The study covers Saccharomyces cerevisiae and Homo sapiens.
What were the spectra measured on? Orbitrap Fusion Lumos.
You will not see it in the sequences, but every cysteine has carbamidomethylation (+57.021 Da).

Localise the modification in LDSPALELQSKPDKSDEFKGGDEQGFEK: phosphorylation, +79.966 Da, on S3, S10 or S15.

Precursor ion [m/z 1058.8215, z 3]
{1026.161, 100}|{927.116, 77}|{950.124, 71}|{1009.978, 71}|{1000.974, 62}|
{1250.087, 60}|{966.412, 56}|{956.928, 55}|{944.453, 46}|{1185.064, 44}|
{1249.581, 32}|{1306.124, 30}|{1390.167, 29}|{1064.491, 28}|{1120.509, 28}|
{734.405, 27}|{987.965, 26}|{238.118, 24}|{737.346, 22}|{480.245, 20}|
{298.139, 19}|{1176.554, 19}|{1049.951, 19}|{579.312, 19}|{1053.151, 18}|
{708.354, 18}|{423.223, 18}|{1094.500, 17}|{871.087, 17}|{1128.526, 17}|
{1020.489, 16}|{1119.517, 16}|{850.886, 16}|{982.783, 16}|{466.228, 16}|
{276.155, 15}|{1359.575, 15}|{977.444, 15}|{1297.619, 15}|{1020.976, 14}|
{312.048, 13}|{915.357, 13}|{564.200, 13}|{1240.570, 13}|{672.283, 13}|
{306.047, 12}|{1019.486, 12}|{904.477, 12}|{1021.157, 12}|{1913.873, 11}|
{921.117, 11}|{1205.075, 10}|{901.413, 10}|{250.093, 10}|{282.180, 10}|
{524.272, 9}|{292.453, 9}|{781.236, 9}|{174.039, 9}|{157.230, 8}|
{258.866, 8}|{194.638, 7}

What is seen for y21²⁺ at 1185.064, y22²⁺ at 1249.581 and y23²⁺ at 1306.124 fits S3 and does not fit S10. Localization to S3 is in line with y17²⁺ at 956.928, y21²⁺ at 1185.064 and y22²⁺ at 1249.581; localization to S15 is not. The modified residue is S3: LDS(ph)PALELQSKPDKSDEFKGGDEQGFEK.

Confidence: 0.99
Explained peaks: y2 276.155 | int PAL 282.180 | b3-H3PO4 298.139 | y3 423.223 | b5-H3PO4 466.228 | y4 480.245 | b5 564.200 | b6-H3PO4 579.312 | int PDKSDE 672.283 | b7-H3PO4 708.354 | y6 737.346 | y15²⁺ 850.886 | y25³⁺ 927.116 | y17²⁺ 956.928 | y9 966.412 | y26³⁺ 982.783 | y18²⁺ 1020.976 | precursor-H3PO4³⁺ 1026.161 | precursor-NH3³⁺ 1053.151 | y19²⁺ 1064.491 | y10 1094.500 | y20-H2O²⁺ 1119.517 | y20²⁺ 1128.526 | y21-NH3²⁺ 1176.554 | y21²⁺ 1185.064 | y22-H2O²⁺ 1240.570 | y22²⁺ 1249.581 | y22²⁺ isotope 1250.087 | y23-NH3²⁺ 1297.619 | y23²⁺ 1306.124 | y25²⁺ 1390.167